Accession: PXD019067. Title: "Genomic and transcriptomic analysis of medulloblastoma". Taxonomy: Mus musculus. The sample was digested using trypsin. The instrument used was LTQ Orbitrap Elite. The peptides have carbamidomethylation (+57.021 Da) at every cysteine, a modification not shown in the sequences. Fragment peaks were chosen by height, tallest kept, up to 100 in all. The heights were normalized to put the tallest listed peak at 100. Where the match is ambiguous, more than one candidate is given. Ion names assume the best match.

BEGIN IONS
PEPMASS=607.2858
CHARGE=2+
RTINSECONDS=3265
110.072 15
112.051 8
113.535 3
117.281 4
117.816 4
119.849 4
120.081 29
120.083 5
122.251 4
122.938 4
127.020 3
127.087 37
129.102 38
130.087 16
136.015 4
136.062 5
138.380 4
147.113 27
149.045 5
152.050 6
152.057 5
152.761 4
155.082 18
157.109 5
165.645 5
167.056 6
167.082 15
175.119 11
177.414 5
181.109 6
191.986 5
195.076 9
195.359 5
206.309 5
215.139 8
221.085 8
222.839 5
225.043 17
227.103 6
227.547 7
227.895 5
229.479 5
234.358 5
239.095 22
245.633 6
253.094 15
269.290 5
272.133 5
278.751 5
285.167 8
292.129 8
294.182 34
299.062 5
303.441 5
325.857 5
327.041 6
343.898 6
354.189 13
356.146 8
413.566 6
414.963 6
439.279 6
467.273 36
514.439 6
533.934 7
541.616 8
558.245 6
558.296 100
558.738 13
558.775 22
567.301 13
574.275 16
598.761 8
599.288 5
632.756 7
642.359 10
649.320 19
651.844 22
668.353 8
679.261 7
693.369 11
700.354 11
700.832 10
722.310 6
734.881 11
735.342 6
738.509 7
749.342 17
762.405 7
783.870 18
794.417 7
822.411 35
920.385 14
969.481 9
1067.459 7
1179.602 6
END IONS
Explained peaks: {"120.081": "immonium F", "129.102": "y1-18", "130.087": "y1-17", "147.113": "y1", "285.167": "b2", "294.182": "y2", "354.189": "b3-98", "356.146": "int PEE", "467.273": "b4-98", "558.296": "prec-98^2", "649.320": "y5", "693.369": "b6-98", "762.405": "y6", "822.411": "b7-98", "920.385": "b7", "969.481": "b8-98", "1067.459": "b8"}
Suggested sequence: RQS[+79.9663]IPEEFK
Assignment confidence: confident, 99%
Modified residues: phosphorylation on S3
Calculated mass: 1212.5540 Da
Mass error: +2.5 ppm
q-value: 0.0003
Protein: Glutamate receptor-interacting protein 1 (Grip1, Q925T6)
Species: Mus musculus
Neutral mass: 1212.557 Da
Order taken from the database: R1-Q2, P5-E7